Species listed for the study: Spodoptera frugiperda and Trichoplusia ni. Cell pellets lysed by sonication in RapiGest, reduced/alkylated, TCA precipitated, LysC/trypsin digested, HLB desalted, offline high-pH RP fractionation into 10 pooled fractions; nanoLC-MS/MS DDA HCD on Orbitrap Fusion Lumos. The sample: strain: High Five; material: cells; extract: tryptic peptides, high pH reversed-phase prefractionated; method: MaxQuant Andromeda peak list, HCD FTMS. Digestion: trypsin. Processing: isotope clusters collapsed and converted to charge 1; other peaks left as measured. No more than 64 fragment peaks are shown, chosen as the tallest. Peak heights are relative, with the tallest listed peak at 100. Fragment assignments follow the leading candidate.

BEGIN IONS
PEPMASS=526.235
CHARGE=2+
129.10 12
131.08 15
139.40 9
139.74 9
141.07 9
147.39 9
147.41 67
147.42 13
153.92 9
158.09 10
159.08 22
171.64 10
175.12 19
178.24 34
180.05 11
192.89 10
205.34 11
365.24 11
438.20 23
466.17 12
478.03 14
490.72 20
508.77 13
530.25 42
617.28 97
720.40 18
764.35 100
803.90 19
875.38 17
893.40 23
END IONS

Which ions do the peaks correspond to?
- y1 +R, 175.12
- y4 +SMH, 530.25
- y5 +S, 617.28
- y6 +F, 764.35
- y7 +E, 893.40
- y8 2+ +S, 490.72
- b2 +AS, 159.08
- y1-NH3, 158.09
- y7-H2O, 875.38
- y7-H2O 2+, 438.20
- b2-H2O, 141.07
- a2, 131.08

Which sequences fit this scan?
  ASEFSSMHR (99%)

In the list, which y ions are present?
y1, y4, y5, y6, y7 and y8.

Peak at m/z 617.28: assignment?
Peak at m/z 617.28, assigned y5: the last 5 residues (SSMHR), charge 1+.